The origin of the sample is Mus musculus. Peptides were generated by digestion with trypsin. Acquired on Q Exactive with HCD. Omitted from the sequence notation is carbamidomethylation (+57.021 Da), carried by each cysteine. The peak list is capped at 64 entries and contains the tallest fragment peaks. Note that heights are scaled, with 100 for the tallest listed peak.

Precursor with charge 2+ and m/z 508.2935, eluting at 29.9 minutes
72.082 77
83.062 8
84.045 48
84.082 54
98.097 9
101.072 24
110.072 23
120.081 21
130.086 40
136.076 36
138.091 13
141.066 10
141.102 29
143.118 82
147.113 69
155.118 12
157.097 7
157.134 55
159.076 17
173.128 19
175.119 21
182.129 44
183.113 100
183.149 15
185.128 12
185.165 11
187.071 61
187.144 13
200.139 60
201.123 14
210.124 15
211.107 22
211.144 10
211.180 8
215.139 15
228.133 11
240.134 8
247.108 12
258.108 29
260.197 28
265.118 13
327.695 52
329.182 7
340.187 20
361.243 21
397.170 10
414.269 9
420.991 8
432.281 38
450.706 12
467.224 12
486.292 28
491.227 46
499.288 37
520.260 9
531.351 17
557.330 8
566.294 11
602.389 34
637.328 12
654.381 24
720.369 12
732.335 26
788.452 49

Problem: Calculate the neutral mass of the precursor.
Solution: Multiplying (m/z − 1.00728) by 2 gives a neutral mass of 1014.572 Da.

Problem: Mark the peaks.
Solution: [(147.11, "y1 +K"), (260.20, "y2 +L"), (361.24, "y3 +T"), (432.28, "y4 +A"), (531.35, "y5 +V"), (602.39, "y6 +A"), (788.45, "y8 +GE"), (228.13, "b2 +QV"), (130.09, "y1-17"), (414.27, "y4-18"), (210.12, "b2-18"), (211.11, "b2-17"), (397.17, "b4-17"), (467.22, "b5-18"), (566.29, "b6-18"), (637.33, "b7-18"), (101.07, "a1"), (200.14, "a2"), (499.29, "parent-18(2+)"), (258.11, "internal GEA"), (72.08, "immonium V"), (84.05, "immonium E-18"), (84.08, "immonium K-17")]

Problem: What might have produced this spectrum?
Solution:
* QVGEAVATLK: 99%

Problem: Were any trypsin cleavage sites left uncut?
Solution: Zero.